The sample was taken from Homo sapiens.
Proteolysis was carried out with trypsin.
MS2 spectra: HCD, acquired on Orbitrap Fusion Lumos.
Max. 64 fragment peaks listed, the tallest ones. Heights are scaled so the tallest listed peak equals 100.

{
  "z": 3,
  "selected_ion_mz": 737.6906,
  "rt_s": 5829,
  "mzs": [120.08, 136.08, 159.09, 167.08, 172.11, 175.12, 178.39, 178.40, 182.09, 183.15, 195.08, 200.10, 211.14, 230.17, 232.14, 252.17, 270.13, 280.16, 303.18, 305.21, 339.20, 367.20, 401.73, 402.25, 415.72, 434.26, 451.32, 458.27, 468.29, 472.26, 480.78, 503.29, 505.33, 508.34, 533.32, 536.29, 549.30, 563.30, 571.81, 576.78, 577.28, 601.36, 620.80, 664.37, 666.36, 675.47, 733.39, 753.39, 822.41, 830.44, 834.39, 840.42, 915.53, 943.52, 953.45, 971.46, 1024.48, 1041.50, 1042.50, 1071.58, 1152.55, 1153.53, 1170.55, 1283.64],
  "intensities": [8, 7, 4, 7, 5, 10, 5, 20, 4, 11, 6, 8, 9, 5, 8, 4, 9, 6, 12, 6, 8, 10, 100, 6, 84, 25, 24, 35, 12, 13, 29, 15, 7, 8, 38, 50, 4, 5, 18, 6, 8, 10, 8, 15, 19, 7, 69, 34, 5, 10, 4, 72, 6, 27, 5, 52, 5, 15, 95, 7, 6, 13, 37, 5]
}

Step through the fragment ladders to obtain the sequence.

Since the precursor at m/z 737.6906 has charge 3+, its neutral mass is 2210.050 Da.

Series: y; read from: C-terminus; start: water plus a proton (19.018):
y1 175.12: +156.10 = R
y2 232.14: +57.02 = G
y3 303.18: +71.04 = A
y4 402.25: +99.07 = V
y5 503.29: +101.04 = T
y6 666.36: +163.07 = Y
y7 753.39: +87.03 = S
y8 840.42: +87.03 = S
y9 971.46: +131.04 = M
y10 1042.50: +71.04 = A
y11 1170.55: +128.05 = Q
y12 1283.64: +113.09 = L/I
Delta mass, final y ion to intact peptide (MH+): 927.42 = residues left unassigned

b ladder from the N-terminus, baseline proton = 1.007:
b1 434.26: +433.25 = E with the terminal +304.21
b2 533.32: +99.06 = V
b3 664.37: +131.05 = M
b ion 1041.50: +377.13 = residues left unassigned

b 664.37 plus y 1283.64 differs from the neutral mass plus two protons by 264.05 = residues left unassigned

Partial sequence: [TMTpro]-EVM<gap 264.05>LQAMSSYTVAGR. I and L are not distinguished.

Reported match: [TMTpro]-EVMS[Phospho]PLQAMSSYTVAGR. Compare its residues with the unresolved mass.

S[Phospho]P accounts for the 264.05 gap (calc. 264.051).
Its calculated mass is 2210.044 Da, and the precursor gives 2210.050.

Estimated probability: 99%
Fragment assignments: 1042.50 (y10); 840.42 (y8); 733.39 (b4-H3PO4); 971.46 (y9); 533.32 (b2); 1170.55 (y11); 753.39 (y7); 943.52 (b6-H3PO4); 434.26 (b1); 666.36 (y6); 503.29 (y5); 1041.50 (b6); 664.37 (b3); 1153.53 (y11-NH3); 303.18 (y3); 183.15 (int. PL-CO); 175.12 (y1); 830.44 (b5-H3PO4); 211.14 (int. PL); 577.28 (y11-H2O++ iso1); 200.10 (int. QA); 232.14 (y2); 339.20 (int. PLQ); 136.08 (imm(Y)); 1071.58 (b7-H3PO4); 505.33 (a2); 305.21 (whole tag); 576.78 (y11-H2O++); 402.25 (y4); 1283.64 (y12); 1024.48 (y10-H2O); 822.41 (y8-H2O); 172.11 (int. QA-CO); 953.45 (y9-H2O)